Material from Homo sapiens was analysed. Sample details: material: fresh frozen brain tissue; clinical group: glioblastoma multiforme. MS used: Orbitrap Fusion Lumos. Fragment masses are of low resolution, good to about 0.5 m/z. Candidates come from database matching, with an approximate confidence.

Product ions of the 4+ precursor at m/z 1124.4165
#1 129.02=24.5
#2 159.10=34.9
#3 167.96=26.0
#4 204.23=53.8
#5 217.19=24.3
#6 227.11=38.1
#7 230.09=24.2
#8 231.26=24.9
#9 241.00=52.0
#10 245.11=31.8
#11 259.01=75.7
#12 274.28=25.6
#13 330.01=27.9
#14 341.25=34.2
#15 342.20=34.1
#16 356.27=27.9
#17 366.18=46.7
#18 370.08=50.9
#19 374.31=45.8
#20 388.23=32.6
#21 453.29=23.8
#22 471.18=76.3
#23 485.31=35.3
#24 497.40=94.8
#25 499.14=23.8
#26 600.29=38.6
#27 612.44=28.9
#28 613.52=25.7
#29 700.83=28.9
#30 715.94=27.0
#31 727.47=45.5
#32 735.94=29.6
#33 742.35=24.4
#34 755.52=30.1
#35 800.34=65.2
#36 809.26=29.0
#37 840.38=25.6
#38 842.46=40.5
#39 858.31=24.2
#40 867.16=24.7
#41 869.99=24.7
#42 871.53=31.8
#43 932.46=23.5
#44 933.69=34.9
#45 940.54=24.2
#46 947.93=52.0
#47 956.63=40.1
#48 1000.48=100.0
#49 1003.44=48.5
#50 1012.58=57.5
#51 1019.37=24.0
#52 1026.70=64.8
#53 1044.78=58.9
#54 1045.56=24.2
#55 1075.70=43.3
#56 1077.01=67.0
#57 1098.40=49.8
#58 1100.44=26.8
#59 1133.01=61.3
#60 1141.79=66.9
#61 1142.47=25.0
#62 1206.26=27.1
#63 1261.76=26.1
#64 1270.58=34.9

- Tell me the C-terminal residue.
  Lysine (K)

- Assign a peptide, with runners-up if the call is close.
  SAAGS(ph)EKEEEPEDEEEEEEEEEYDEEEEEEDDDRPPK
Confidence: 95%

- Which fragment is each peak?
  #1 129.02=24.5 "y1-18"
#2 159.10=34.9 "b2"
#3 167.96=26.0 "n/a"
#4 204.23=53.8 "n/a"
#5 217.19=24.3 "n/a"
#6 227.11=38.1 "n/a"
#7 230.09=24.2 "b3"
#8 231.26=24.9 "n/a"
#9 241.00=52.0 "n/a"
#10 245.11=31.8 "n/a"
#11 259.01=75.7 "n/a"
#12 274.28=25.6 "n/a"
#13 330.01=27.9 "n/a"
#14 341.25=34.2 "y3"
#15 342.20=34.1 "n/a"
#16 356.27=27.9 "b5-98 or b7^2"
#17 366.18=46.7 "n/a"
#18 370.08=50.9 "n/a"
#19 374.31=45.8 "n/a"
#20 388.23=32.6 "n/a"
#21 453.29=23.8 "n/a"
#22 471.18=76.3 "n/a"
#23 485.31=35.3 "b9^2 or b6-98"
#24 497.40=94.8 "y4"
#25 499.14=23.8 "n/a"
#26 600.29=38.6 "n/a"
#27 612.44=28.9 "y5"
#28 613.52=25.7 "n/a"
#29 700.83=28.9 "n/a"
#30 715.94=27.0 "n/a"
#31 727.47=45.5 "y6"
#32 735.94=29.6 "b14-98^2"
#33 742.35=24.4 "b8-98"
#34 755.52=30.1 "n/a"
#35 800.34=65.2 "b15-98^2"
#36 809.26=29.0 "y13^2"
#37 840.38=25.6 "b8"
#38 842.46=40.5 "y7"
#39 858.31=24.2 "n/a"
#40 867.16=24.7 "n/a"
#41 869.99=24.7 "n/a"
#42 871.53=31.8 "b9-98"
#43 932.46=23.5 "n/a"
#44 933.69=34.9 "y22^3"
#45 940.54=24.2 "n/a"
#46 947.93=52.0 "y15^2"
#47 956.63=40.1 "n/a"
#48 1000.48=100.0 "b10-98"
#49 1003.44=48.5 "n/a"
#50 1012.58=57.5 "y16^2"
#51 1019.37=24.0 "n/a"
#52 1026.70=64.8 "n/a"
#53 1044.78=58.9 "n/a"
#54 1045.56=24.2 "n/a"
#55 1075.70=43.3 "n/a"
#56 1077.01=67.0 "y17^2"
#57 1098.40=49.8 "b10"
#58 1100.44=26.8 "y9"
#59 1133.01=61.3 "n/a"
#60 1141.79=66.9 "y18^2"
#61 1142.47=25.0 "n/a"
#62 1206.26=27.1 "y19^2"
#63 1261.76=26.1 "y20-18^2"
#64 1270.58=34.9 "y20^2"

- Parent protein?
  Transcription elongation factor SPT5 (SUPT5H, O00267), residues 32 to 68.

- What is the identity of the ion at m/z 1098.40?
  Assignment for m/z 1098.40: b10, i.e. the first 10 residues (SAAGSEKEEE), charge 1+.